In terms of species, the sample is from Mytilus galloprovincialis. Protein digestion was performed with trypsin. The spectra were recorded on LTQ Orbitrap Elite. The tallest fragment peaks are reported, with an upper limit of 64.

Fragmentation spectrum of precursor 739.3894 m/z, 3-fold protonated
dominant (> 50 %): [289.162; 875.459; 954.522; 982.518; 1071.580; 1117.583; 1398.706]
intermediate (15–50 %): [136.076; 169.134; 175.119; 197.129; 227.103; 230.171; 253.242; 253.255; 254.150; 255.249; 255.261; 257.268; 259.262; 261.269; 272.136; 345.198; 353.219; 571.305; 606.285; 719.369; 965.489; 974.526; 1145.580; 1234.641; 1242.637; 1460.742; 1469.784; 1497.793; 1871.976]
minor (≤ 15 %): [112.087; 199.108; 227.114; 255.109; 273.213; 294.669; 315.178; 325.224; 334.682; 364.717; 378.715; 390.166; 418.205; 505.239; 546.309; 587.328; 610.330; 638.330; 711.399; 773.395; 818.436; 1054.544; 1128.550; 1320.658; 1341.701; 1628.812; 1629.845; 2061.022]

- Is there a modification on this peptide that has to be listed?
  Yes - a TMT 6/10/11-plex tag on the N-terminus.

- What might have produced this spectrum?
  (tmt)-DSRPAPEYPVGVLTSENR - secure, 99%

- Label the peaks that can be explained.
  immonium R-NH3 (112.09), immonium Y (136.08), int PV-CO (169.13), y1 (175.12), int PV (197.13), int PE-CO (199.11), int PE (227.10), tag ion (230.17), int PVG (254.15), y2-NH3 (272.14), y2 (289.16), b3^2+ (294.67), b4-NH3^2+ (334.68), b1 (345.20), int PVGV (353.22), b5^2+ (378.72), int PEY (390.17), y3 (418.21), y4 (505.24), b3-NH3 (571.31), y5 (606.29), y6 (719.37), y7 (818.44), y8 (875.46), a7 (954.52), b7-NH3 (965.49), y9 (974.53), b7 (982.52), y10 (1071.58), a8 (1117.58), b8-NH3 (1128.55), b8 (1145.58), y11 (1234.64), b9 (1242.64), b10 (1341.70), y13 (1460.74), b12 (1497.79), y17 (1871.98)

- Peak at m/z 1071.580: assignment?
  The identity of the m/z 1071.580 peak is y10: the last 10 residues (PVGVLTSENR), charge 1+.

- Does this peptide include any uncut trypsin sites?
  None present.

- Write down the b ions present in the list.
  b1, b3, b5, b7, b8, b9, b10 and b12.

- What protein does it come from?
  Carnitine O-palmitoyltransferase 2 (MGAL_10B052332, A0A8B6EIF1), residues 291 to 308.